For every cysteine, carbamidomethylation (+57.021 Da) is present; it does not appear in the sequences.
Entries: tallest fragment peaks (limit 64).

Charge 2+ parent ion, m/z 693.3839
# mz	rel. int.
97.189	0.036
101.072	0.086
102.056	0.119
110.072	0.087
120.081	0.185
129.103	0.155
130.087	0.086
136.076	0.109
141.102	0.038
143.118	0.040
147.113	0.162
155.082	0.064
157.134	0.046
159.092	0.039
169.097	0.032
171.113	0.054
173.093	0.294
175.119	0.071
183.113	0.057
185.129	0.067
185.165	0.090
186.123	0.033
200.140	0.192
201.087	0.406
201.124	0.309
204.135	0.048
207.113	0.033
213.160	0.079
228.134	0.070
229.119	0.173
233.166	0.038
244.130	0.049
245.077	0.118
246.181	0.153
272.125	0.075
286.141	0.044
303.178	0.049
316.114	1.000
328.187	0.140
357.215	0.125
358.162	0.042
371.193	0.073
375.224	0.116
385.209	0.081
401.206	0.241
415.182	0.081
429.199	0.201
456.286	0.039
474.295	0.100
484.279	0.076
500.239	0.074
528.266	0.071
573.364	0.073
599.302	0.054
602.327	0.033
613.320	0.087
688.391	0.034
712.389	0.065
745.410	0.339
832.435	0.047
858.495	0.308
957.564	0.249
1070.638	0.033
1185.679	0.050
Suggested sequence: AEDIVLGDVVEVK
P(correct): 70%
Could also be: AEDLVLGDVVEVK [25%]
These differ only by I and L, which have the same mass.
Measured neutral mass: 1384.753 Da
Fragment assignments (first sequence): 147.11: y1; 246.18: y2; 375.22: y3; 474.30: y4; 573.36: y5; 688.39: y6; 745.41: y7; 858.50: y8; 957.56: y9; 1070.64: y10; 1185.68: y11; 201.09: b2; 316.11: b3; 429.20: b4; 528.27: b5; 129.10: y1-H2O; 130.09: y1-NH3; 357.22: y3-H2O; 456.29: y4-H2O; 173.09: a2; 401.21: a4; 143.12: LG-CO internal; 171.11: LG internal; 185.17: IV-CO internal; 201.12: DI-CO internal; 213.16: IV internal; 229.12: DI internal; 245.08: ED internal; 272.13: GDV internal; 286.14: LGD internal; 328.19: DIV internal; 358.16: EDI internal; 371.19: GDVV internal; 385.21: VLGD internal; 102.06: Imm-E

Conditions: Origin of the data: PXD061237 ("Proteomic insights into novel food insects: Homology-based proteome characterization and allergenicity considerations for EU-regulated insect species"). Conditions of this sample: material: dried whole insect powder. Proteins were digested with trypsin. Recorded on Q Exactive HF.